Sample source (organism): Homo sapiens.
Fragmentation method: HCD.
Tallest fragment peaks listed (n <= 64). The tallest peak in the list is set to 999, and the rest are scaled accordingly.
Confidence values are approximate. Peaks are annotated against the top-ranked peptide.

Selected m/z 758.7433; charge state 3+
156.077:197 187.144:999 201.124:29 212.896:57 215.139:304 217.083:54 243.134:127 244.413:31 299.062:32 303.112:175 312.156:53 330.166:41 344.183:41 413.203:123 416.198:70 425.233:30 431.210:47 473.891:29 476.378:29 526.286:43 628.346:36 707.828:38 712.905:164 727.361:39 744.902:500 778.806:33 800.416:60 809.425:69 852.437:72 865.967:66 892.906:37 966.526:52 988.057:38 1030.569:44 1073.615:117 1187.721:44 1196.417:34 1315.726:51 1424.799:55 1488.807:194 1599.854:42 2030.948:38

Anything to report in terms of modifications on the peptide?
Yes, this peptide has oxidation on M19.

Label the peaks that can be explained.
156.077 is y1 +H, 303.112 is y2 +M(+15.99), 416.198 is y3 +I, 628.346 is y5 +LV, 852.437 is y7 +SH, 1488.807 is y13, 744.902 is y13^2, 809.425 is y14^2 +E, 865.967 is y15^2 +L, 215.139 is b2 +TI, 344.183 is b3 +E, 431.210 is b4 +S, 1424.799 is y13-CH4SO, 712.905 is y13-CH4SO^2, 1599.854 is y14-H2O, 800.416 is y14-H2O^2, 413.203 is b4-H2O, 526.286 is b5-H2O, 187.144 is a2, 201.124 is internal SI, 217.083 is internal ES, 243.134 is internal IE, 312.156 is internal IES-H2O, 330.166 is internal IES

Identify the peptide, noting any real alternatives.
TIESILEPVAQQISHLVIM(+15.99)H
Confidence: 99%

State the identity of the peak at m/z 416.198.
The ion at m/z 416.198 is y3, corresponding to the last 3 residues (IMH), charge 1+.

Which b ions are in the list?
b2, b3 and b4.